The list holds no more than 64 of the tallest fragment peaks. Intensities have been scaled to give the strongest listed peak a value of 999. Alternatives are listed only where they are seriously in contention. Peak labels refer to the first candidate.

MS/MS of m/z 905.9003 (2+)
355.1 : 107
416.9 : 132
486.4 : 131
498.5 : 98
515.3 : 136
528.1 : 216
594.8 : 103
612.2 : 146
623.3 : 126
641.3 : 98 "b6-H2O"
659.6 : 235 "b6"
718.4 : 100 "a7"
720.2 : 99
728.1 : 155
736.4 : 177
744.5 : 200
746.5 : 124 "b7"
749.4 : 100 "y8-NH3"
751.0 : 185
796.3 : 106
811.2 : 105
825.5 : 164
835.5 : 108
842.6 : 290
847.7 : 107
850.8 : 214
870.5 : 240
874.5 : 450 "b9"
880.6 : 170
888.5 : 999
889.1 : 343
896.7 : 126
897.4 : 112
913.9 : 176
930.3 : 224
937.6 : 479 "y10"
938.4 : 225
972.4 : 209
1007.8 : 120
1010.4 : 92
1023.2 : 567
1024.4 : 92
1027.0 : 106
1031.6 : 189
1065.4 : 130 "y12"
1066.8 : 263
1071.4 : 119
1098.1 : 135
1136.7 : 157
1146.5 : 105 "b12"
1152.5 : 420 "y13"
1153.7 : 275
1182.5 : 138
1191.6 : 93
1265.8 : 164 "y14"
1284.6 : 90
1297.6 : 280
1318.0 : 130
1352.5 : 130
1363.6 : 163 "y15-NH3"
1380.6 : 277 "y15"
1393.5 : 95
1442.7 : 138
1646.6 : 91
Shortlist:
#1 SDVEDLSGANGTEGGSSTK, 0.90
Mods: none; Calculated mass: 1809.7864 Da; Precursor error: -0.2 ppm; Intensity explained: 24%; Bond coverage: 6 of 18; Protein: Nodulin-like domain-containing protein (KP509_33G046300, A0A8T2QR12); Location: 320-338; Species: Ceratopteris richardii

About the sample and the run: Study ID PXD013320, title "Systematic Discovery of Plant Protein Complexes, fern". The sample was prepared from Ceratopteris richardii. The sample: run type: fraction series; material: frond extract; extract: native extract, size exclusion chromatography. Proteins were proteolysed with trypsin. The data come from Orbitrap Fusion. Fragment m/z values are accurate only to about 0.5.